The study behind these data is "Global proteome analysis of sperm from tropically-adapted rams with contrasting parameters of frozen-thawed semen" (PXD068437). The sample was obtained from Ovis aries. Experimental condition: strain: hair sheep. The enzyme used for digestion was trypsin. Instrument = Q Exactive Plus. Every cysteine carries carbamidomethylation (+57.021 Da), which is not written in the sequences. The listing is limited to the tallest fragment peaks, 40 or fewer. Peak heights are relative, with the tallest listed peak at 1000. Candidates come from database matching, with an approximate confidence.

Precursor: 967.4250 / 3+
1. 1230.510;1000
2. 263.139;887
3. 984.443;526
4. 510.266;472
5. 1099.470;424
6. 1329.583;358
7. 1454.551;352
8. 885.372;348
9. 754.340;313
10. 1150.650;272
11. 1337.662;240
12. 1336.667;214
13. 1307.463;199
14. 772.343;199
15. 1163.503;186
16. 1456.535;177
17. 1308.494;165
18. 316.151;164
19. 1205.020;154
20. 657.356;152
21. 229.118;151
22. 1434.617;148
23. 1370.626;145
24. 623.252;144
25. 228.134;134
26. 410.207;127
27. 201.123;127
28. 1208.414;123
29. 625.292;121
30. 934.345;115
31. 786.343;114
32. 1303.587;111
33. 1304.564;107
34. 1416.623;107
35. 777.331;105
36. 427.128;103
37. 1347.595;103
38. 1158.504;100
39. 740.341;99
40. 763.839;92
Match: IDSLM(+15.99)ENDREQSHVMDVMEDSFTR
Posterior probability: 0.99
Other possibilities: none close
PTMs: oxidation on M5; Molecular formula: C117H186N34O46S3; Calculated mass: 2899.2423 Da; Bond coverage: 12 of 23; Residues whose order the peaks leave open: I1-D2, L4-Q11, S21-R24
Matched peaks: 201.123 = a2, 229.118 = b2, 316.151 = b3, 510.266 = y4, 625.292 = y5, 754.340 = y6, 777.331 = y13^2+, 786.343 = b13^2+, 885.372 = y7, 984.443 = y8, 1099.470 = y9, 1230.510 = y10, 1329.583 = y11, 1347.595 = b11, 1416.623 = b12-18, 1434.617 = b12